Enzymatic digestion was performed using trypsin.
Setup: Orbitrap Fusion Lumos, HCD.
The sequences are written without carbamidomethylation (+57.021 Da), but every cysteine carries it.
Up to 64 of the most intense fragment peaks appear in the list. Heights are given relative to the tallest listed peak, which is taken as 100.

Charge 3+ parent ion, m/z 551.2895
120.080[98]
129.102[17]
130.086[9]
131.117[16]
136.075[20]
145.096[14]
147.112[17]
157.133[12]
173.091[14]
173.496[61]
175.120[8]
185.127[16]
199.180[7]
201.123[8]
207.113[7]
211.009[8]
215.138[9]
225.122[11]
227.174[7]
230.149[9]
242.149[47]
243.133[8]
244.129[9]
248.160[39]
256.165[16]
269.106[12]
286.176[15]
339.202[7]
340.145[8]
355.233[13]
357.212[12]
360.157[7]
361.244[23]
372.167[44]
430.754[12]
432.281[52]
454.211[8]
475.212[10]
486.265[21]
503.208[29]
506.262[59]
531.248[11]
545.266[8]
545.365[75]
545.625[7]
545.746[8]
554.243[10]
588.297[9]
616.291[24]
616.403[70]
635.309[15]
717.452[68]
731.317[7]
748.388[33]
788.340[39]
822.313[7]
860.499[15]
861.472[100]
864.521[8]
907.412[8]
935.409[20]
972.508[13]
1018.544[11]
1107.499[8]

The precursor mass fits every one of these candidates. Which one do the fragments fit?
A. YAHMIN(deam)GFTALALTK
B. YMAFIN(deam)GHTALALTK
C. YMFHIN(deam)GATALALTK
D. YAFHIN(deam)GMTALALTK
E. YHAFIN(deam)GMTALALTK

(A)

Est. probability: 99%
Assignments: 120.080 immonium F | 545.365 y5+ | 616.403 y6+ | 717.452 y7+ | 432.281 y4+ | 372.167 b3+ | 788.340 b7+ | 248.160 y2+ | 503.208 b4+ | 616.291 b5+ | 361.244 y3+ | 935.409 b8+ | 136.075 immonium Y | 147.112 y1+ | 129.102 y1-H2O+ | 256.165 ALA internal | 185.127 AL internal | 286.176 TAL internal | 173.091 TA internal | 145.096 TA-CO internal | 357.212 TALA internal | 269.106 HM internal | 157.133 AL-CO internal | 475.212 a4+ | 130.086 y1-NH3+ | 230.149 y2-H2O+ | 215.138 LT internal | 588.297 a5+ | 907.412 a8+ | 1107.499 b10+ | 340.145 AHM internal | 864.521 y8+ | 360.157 MIN(deam) internal | 207.113 a2+ | 731.317 b6+